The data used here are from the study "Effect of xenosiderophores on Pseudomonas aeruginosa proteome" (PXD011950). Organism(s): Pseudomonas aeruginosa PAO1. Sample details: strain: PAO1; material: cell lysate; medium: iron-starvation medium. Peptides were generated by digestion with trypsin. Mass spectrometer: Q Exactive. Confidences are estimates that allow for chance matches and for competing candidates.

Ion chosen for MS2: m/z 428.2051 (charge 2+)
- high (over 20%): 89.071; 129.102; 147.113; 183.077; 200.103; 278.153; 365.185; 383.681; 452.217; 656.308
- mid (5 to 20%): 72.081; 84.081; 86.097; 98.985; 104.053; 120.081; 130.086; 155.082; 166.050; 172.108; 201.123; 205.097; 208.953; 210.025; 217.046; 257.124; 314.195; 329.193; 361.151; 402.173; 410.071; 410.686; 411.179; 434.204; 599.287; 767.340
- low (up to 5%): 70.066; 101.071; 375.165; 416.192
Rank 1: AQGFSSMK
ID confidence: confident, 99%
Modified residues: none
Molecular formula: C36H58N10O12S
Calculated monoisotopic mass: 854.3956 Da
Error: +0.0 ppm
Intensity explained: 60%
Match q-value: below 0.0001
Protein's organism: Pseudomonas aeruginosa
Neutral mass: 854.396 Da
Residues the ladder does not order: A1-Q2
Ion assignments: 147.113 [y1 +K], 278.153 [y2 +M], 365.185 [y3 +S], 452.217 [y4 +S], 599.287 [y5 +F], 656.308 [y6 +G], 200.103 [b2 +AQ], 257.124 [b3 +G], 129.102 [y1-18], 130.086 [y1-17], 434.204 [y4-18], 767.340 [y7-17], 383.681 [y7-18(2+)], 183.077 [b2-17], 172.108 [a2], 205.097 [internal-GF], 84.081 [imm. K-17], 101.071 [imm. Q], 104.053 [imm. M], 120.081 [imm. F]